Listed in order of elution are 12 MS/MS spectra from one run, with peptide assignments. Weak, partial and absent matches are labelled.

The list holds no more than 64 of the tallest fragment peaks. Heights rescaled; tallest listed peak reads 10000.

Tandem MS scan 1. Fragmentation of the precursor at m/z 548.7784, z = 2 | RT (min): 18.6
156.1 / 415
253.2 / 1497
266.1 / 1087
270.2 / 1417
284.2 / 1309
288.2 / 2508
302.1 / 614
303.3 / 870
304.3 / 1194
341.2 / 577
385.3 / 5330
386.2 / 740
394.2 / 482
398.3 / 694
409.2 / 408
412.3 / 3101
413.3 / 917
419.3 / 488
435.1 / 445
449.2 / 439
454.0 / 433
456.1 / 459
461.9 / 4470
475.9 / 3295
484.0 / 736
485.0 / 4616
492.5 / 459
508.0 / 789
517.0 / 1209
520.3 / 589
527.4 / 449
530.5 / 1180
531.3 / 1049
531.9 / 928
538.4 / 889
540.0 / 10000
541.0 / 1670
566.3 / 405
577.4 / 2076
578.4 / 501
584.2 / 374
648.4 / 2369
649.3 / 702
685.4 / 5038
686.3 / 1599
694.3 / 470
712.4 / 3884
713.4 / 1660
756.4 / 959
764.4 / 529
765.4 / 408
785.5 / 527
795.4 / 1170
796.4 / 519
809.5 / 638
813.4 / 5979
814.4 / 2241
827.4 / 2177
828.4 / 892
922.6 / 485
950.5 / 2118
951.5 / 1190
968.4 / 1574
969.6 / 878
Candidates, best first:
- IRN(deam)ANDAGHK (prob. 0.99)
Calculated monoisotopic mass: 1095.5421 Da
Matched intensity: 61%
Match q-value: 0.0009
Ions assigned: precursor-H2O 2+ = 540.0; b8 = 813.4; b3 = 385.3; b6 = 685.4; y7 = 712.4; b9 2+ = 475.9; y4 = 412.3; b8 M+1 = 814.4; y8 = 827.4; b9 = 950.5; y7 M+1 = 713.4; b6 M+1 = 686.3; b2-NH3 = 253.2; b2 = 270.2; y2 = 284.2; b9 M+1 = 951.5; b8-H2O = 795.4; b7 = 756.4; y4 M+1 = 413.3; y8 M+1 = 828.4; b3 M+1 = 386.2; y8-H2O = 809.5; y3 = 341.2; a8 = 785.5; a9 = 922.6; y4-H2O = 394.2; y7-H2O = 694.3; y9 2+ = 492.5; y5 = 527.4

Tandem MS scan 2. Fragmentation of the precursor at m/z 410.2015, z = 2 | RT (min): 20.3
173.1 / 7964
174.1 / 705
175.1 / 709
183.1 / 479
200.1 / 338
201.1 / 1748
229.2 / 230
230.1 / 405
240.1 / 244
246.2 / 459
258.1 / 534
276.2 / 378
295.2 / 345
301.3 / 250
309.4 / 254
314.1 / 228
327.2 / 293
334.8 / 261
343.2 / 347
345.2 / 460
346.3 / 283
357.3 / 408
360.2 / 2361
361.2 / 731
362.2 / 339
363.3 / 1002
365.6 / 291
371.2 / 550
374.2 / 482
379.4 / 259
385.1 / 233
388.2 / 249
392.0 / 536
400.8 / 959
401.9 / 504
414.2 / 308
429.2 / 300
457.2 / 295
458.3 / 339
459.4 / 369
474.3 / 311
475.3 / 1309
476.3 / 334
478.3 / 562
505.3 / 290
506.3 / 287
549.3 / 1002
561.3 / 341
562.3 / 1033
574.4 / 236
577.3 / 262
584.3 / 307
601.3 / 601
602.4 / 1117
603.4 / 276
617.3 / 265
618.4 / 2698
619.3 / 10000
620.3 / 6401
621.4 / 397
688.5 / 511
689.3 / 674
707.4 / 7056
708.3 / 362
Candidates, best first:
- SLGSN(deam)NAR (prob. 0.70)
- SLGSNN(deam)AR (prob. 0.30)
Ions assigned for the leading candidate: y6 = 619.3; a2 = 173.1; y3 = 360.2; b2 = 201.1; y4 = 475.3; y6-NH3 = 602.4; y5 = 562.3; y3 M+1 = 361.2; y1 = 175.1; y6-H2O = 601.3; b3 = 258.1; b2-H2O = 183.1; b4 = 345.2; y2 = 246.2; y3-NH3 = 343.2; y4 M+1 = 476.3; b4-H2O = 327.2; y6-NH3 M+1 = 603.4; b3-H2O = 240.1

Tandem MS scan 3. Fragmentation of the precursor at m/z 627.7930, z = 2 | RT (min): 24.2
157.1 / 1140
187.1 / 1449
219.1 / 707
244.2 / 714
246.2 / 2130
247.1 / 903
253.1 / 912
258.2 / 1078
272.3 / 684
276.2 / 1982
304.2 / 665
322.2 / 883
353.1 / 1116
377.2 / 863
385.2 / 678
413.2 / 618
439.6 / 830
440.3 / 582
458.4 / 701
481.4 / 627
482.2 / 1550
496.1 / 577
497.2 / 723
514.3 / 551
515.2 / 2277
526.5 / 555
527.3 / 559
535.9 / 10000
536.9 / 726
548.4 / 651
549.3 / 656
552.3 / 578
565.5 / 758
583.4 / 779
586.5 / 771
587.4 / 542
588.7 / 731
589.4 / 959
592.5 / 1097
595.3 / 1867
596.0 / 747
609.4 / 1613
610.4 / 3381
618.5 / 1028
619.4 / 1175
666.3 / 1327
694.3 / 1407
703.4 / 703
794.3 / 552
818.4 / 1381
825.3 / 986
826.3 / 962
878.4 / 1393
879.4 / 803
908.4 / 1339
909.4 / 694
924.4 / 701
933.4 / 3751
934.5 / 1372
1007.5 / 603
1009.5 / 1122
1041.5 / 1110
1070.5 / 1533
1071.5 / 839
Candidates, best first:
- AIHDDNPDMVK (prob. 0.99)
Calculated monoisotopic mass: 1253.5710 Da
Matched intensity: 42%
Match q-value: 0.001
Ions assigned: y9 2+ = 535.9; y8 = 933.4; y2 = 246.2; y9 = 1070.5; b8 = 878.4; y7 = 818.4; y8 M+1 = 934.5; b6 = 666.3; a2 = 157.1; b9 = 1009.5; y10 2+ = 592.5; y5 = 589.4; b3 = 322.2; y3 = 377.2; y9 M+1 = 1071.5; b8 M+1 = 879.4; y6 = 703.4; b3-H2O = 304.2; b5 = 552.3

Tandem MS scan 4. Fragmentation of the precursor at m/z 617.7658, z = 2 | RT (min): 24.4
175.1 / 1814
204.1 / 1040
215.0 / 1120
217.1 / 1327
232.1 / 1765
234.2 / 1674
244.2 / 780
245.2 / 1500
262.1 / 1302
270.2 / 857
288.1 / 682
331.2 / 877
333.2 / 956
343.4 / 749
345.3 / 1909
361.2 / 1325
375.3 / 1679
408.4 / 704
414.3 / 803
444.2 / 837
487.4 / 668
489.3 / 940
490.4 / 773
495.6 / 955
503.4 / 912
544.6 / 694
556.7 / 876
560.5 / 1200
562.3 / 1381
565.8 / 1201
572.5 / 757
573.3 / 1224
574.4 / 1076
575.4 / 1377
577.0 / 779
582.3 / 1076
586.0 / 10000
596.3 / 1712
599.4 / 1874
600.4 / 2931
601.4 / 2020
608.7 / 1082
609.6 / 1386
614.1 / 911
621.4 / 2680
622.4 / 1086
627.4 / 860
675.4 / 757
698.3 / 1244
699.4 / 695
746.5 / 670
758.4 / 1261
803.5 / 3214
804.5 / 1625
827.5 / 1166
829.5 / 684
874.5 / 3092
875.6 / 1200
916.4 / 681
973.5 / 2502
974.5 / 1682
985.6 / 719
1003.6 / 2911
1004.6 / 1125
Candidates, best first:
- DEYEAHIN(deam)DK (prob. 0.98)
Calculated monoisotopic mass: 1233.5150 Da
Matched intensity: 17%
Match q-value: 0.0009
Ions assigned: b8 = 973.5; b8 M+1 = 974.5; b2 = 245.2; a2 = 217.1; y2 = 262.1; y6 = 698.3; y9 2+ = 560.5; y7 = 827.5; y5 = 627.4; y7 2+ = 414.3; y2-H2O = 244.2; b3 = 408.4; y6 M+1 = 699.4

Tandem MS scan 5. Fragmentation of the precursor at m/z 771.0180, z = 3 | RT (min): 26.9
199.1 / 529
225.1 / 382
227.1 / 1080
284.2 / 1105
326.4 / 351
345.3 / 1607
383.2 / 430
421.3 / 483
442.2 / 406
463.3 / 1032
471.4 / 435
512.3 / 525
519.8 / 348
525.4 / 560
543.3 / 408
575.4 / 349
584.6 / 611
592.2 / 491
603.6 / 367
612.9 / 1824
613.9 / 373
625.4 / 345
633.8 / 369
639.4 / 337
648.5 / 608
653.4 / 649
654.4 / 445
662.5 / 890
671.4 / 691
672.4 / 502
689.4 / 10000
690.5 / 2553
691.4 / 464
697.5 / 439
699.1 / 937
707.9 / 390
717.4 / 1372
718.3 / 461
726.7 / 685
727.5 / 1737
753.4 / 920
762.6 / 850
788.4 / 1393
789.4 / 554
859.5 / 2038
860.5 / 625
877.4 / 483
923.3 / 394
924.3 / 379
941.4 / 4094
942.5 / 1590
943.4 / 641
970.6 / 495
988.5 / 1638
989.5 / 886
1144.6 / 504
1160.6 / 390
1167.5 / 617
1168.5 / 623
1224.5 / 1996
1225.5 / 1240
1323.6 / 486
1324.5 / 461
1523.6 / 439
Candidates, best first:
- SHPVEM(ox)EDPEGVEAVPETNTK (prob. 0.99)
Calculated monoisotopic mass: 2310.0322 Da
Matched intensity: 68%
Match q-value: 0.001
Ions assigned: y6 = 689.4; b8 = 941.4; y6 M+1 = 690.5; y8 = 859.5; b11 = 1224.5; b11 2+ = 612.9; y9 = 988.5; y6 2+ = 345.3; b8 M+1 = 942.5; y7 = 788.4; b11 M+1 = 1225.5; y4 = 463.3; b14-H2O 2+ = 753.4; b12 2+ = 662.5; y9 M+1 = 989.5; b14 2+ = 762.6; y6-H2O = 671.4; b12-H2O 2+ = 653.4; b10 = 1167.5; y7 M+1 = 789.4; y11 = 1144.6; y9-H2O = 970.6; y5 = 592.2; b12 = 1323.6; b4 = 421.3; b12 M+1 = 1324.5; b14 = 1523.6; b8 2+ = 471.4; b8-H2O = 923.3; b2 = 225.1; b9 2+ = 519.8

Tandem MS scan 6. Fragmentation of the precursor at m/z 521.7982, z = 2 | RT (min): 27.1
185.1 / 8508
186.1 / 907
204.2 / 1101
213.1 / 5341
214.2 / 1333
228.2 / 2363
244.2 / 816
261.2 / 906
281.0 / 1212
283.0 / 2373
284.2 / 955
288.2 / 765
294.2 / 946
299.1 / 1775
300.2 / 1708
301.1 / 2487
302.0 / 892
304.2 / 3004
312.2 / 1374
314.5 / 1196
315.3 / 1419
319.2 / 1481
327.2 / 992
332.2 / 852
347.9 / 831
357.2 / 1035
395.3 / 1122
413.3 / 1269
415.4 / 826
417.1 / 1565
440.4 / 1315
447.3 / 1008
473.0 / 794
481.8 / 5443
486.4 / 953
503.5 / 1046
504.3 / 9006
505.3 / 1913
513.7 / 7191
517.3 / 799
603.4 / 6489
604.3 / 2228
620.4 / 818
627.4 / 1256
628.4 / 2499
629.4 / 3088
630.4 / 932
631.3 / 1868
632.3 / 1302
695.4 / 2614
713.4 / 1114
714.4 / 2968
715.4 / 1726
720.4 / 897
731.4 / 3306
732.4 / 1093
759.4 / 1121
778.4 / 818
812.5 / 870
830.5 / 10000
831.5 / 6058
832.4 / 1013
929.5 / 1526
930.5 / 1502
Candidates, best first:
- IVVQVGQN(deam)GK (prob. 0.98)
Calculated monoisotopic mass: 1041.5819 Da
Matched intensity: 54%
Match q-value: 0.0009
Ions assigned: y8 = 830.5; y5 = 504.3; a2 = 185.1; precursor-NH3 2+ = 513.7; y6 = 603.4; y8 M+1 = 831.5; b2 = 213.1; y7 = 731.4; y7-NH3 = 714.4; y6 M+1 = 604.3; y5 M+1 = 505.3; y7-NH3 M+1 = 715.4; y9 = 929.5; y3 = 319.2; b3 = 312.2; b4 = 440.4; y2 = 204.2; y7 M+1 = 732.4; y4 = 447.3; b3-H2O = 294.2

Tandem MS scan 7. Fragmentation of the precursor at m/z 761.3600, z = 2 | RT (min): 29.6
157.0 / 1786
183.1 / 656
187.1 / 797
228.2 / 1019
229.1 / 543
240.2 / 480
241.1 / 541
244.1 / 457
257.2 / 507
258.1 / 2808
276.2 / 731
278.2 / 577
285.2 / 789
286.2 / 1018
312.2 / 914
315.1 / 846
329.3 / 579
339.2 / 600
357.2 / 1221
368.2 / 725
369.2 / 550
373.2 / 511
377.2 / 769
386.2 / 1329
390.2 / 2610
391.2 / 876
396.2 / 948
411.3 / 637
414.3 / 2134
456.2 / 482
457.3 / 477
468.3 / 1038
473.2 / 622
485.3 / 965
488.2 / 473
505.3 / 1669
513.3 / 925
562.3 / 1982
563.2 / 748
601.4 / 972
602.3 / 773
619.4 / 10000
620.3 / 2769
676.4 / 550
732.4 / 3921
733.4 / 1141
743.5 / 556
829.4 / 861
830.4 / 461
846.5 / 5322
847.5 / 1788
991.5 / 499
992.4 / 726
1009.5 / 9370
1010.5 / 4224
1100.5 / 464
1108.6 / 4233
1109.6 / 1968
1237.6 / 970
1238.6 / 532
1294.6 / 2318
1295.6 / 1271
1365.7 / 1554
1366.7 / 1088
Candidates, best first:
- GVAGEVYNIGGN(deam)NEK (prob. 0.80)
- GVAGEVYNIGGNN(deam)EK (prob. 0.20)
Ions assigned for the leading candidate: y6 = 619.4; y9 = 1009.5; y8 = 846.5; y10 = 1108.6; y9 M+1 = 1010.5; y7 = 732.4; y2-H2O = 258.1; y6 M+1 = 620.3; y3 = 390.2; y12 = 1294.6; b5 = 414.3; y5 = 562.3; y10 M+1 = 1109.6; y8 M+1 = 847.5; y4 = 505.3; y13 = 1365.7; a5 = 386.2; y12 M+1 = 1295.6; y7 M+1 = 733.4; y13 M+1 = 1366.7; b3 = 228.2; y6-H2O = 601.4; y11 = 1237.6; a6 = 485.3; b5-H2O = 396.2; b6 = 513.3; y3 M+1 = 391.2; y8-NH3 = 829.4; b4 = 285.2; y5 M+1 = 563.2; y2 = 276.2; y9-NH3 = 992.4; b7 = 676.4; y11 M+1 = 1238.6; y3-NH3 = 373.2; a4 = 257.2; y9-H2O = 991.5; y4-NH3 = 488.2; y8-NH3 M+1 = 830.4

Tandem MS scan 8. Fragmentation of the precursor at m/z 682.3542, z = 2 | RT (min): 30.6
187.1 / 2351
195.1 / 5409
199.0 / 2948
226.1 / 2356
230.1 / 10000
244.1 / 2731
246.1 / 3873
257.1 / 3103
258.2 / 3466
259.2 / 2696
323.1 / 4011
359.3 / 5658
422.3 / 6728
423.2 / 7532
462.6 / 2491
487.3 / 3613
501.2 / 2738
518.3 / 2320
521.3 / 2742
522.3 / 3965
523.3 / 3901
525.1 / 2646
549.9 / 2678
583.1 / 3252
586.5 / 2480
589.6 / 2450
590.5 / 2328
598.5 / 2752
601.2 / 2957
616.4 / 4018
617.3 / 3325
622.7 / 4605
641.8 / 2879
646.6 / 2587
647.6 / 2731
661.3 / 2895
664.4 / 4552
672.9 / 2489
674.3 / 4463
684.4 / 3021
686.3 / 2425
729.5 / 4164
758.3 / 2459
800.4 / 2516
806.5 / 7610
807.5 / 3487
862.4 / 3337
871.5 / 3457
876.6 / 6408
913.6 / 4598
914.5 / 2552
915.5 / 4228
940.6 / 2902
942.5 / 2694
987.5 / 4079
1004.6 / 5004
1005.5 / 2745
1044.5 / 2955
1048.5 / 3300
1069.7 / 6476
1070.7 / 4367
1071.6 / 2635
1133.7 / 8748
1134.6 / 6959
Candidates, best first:
- TQEQM(ox)LEQIVK with an M+1 precursor (prob. 0.99)
Calculated monoisotopic mass: 1361.6861 Da
Matched intensity: 27%
Ions assigned: b2 = 230.1; y9 = 1133.7; y9 M+1 = 1134.6; y7 = 876.6; y3 or b3 = 359.3; y8 = 1004.6; y6 = 729.5; y5 = 616.4; y2 = 246.1; b4 or y4 = 487.3; y5-H2O = 598.5; y8 M+1 = 1005.5; precursor-H2O 2+ = 672.9

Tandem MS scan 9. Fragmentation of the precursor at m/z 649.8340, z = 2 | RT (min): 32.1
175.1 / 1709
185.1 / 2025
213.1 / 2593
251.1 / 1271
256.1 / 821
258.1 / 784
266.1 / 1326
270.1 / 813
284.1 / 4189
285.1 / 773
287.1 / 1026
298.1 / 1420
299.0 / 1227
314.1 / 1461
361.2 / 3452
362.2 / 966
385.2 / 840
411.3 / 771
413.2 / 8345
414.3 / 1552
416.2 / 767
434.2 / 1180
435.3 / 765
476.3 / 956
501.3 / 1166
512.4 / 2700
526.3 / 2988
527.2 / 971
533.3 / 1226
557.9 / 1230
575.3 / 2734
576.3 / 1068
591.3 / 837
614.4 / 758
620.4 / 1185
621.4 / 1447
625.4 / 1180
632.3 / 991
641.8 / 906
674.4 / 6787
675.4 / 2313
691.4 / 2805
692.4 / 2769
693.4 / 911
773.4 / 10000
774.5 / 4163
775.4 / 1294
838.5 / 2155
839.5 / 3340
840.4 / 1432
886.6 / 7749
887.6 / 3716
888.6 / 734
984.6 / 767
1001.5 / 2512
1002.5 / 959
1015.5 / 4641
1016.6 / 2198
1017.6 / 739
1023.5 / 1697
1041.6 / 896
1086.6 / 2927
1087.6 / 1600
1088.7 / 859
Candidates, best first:
- DPAEIVVVN(deam)GER (prob. 0.95)
Calculated monoisotopic mass: 1297.6514 Da
Matched intensity: 63%
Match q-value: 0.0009
Ions assigned: y7 = 773.4; b4 = 413.2; y8 = 886.6; y6 = 674.4; y9 = 1015.5; b3 = 284.1; y7 M+1 = 774.5; y8 M+1 = 887.6; y3 = 361.2; b5 = 526.3; y10 = 1086.6; y5 = 575.3; b2 = 213.1; y6 M+1 = 675.4; y9 M+1 = 1016.6; a2 = 185.1; y1 = 175.1; y10 M+1 = 1087.6; b4 M+1 = 414.3; b3-H2O = 266.1; b6 = 625.4; y5 M+1 = 576.3; b5 M+1 = 527.2; y3 M+1 = 362.2; y4 = 476.3; a4 = 385.2; a3 = 256.1

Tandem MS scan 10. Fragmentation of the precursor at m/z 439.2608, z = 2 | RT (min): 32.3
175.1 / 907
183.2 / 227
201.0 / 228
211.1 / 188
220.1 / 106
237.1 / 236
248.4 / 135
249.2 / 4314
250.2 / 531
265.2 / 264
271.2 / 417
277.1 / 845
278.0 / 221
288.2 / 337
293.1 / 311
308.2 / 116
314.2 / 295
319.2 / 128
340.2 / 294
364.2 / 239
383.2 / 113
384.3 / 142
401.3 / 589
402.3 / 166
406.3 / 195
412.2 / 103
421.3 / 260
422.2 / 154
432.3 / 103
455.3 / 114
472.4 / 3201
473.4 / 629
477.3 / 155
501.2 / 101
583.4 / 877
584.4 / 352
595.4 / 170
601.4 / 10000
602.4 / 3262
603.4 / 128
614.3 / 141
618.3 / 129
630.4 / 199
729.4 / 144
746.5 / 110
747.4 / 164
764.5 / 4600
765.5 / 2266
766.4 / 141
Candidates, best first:
- LYEALIR (prob. 0.50)
- IYEALLR (prob. 0.50)
Ions assigned for the leading candidate: y5 = 601.4; y6 = 764.5; a2 = 249.2; y5 M+1 = 602.4; y4 = 472.4; y6 M+1 = 765.5; y1 = 175.1; y5-H2O = 583.4; b2 = 277.1; y4 M+1 = 473.4; y3 = 401.3; y2-NH3 = 271.2; y2 = 288.2; y3 M+1 = 402.3

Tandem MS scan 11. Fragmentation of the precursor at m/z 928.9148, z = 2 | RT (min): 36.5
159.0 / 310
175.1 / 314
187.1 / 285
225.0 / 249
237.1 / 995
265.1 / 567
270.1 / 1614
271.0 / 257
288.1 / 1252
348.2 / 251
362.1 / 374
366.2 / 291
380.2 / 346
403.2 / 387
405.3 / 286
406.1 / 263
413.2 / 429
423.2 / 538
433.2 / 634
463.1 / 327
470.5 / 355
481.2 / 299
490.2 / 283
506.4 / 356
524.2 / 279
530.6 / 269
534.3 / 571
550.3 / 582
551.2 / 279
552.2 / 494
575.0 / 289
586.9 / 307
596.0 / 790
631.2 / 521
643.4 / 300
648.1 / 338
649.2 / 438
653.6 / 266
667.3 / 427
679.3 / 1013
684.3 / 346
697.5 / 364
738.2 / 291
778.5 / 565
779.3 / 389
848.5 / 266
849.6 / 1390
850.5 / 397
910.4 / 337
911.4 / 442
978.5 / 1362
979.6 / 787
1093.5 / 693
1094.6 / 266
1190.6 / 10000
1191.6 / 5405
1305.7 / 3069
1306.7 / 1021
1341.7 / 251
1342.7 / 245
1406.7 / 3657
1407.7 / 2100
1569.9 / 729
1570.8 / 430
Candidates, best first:
- N(deam)ATYTDPDEAVEFVER (prob. 0.98)
Calculated monoisotopic mass: 1855.8112 Da
Matched intensity: 76%
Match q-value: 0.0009
Ions assigned: y10 = 1190.6; y10 M+1 = 1191.6; y12 = 1406.7; y11 = 1305.7; y12 M+1 = 1407.7; b3-H2O = 270.1; y7 = 849.6; y8 = 978.5; b3 = 288.1; y11 M+1 = 1306.7; y5 = 679.3; y10 2+ = 596.0; y8 M+1 = 979.6; y9 = 1093.5; b4-H2O = 433.2; y4 = 550.3; b5-H2O = 534.3; y6 = 778.5; a4 = 423.2; b5 = 552.2; b6-H2O = 649.2; b6 = 667.3; y7 M+1 = 850.5; y3 = 403.2; y1 = 175.1; b2 = 187.1; a5 = 524.2; y4 M+1 = 551.2; y9 M+1 = 1094.6

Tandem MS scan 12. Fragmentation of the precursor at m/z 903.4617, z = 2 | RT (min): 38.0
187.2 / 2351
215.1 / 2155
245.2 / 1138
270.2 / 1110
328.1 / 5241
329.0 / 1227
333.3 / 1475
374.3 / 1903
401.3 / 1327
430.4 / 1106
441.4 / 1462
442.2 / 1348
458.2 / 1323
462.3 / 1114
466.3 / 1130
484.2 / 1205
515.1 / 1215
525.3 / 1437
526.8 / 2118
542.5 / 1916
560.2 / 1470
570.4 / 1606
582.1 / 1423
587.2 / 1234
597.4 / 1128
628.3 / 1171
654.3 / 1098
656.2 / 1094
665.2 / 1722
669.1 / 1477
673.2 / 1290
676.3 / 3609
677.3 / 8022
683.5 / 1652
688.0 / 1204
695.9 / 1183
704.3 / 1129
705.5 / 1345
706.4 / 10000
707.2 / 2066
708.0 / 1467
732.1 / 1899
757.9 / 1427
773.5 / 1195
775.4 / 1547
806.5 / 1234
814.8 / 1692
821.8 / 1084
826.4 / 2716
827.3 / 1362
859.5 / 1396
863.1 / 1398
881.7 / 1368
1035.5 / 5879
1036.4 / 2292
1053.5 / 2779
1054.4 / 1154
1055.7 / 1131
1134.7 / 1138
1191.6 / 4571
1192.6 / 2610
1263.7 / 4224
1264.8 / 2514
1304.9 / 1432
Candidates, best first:
- TLATDLGVSEIPFEGEK (prob. 0.99)
Calculated monoisotopic mass: 1804.9095 Da
Matched intensity: 32%
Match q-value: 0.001
Ions assigned: y6 = 706.4; y9 = 1035.5; y11 = 1191.6; y11 M+1 = 1192.6; a2 = 187.2; y9 M+1 = 1036.4; b2 = 215.1; y6 M+1 = 707.2; y3 = 333.3; y12 = 1304.9; b5-H2O = 484.2; y10 = 1134.7; b6-H2O = 597.4; y4 = 462.3; b7-H2O = 654.3

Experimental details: Pooled cell aggregates bead-beaten, 30 kDa filter washed, FASP with DTT/iodoacetamide and trypsin; nanoLC C18 30 min gradient, Orbitrap Fusion Lumos positive ESI data-dependent acquisition, label-free. Sample details: organism: enrichment culture (Acetobacterium wieringae and Comamonas sp.); material: cells; medium: H2/bicarbonate minimal medium; treatment: isoprene; time: 10 days. Proteolytic enzyme: trypsin. The mass spectrometer used was Orbitrap Fusion Lumos, with HCD as the fragmentation method. Fragment m/z values are accurate only to about 0.5.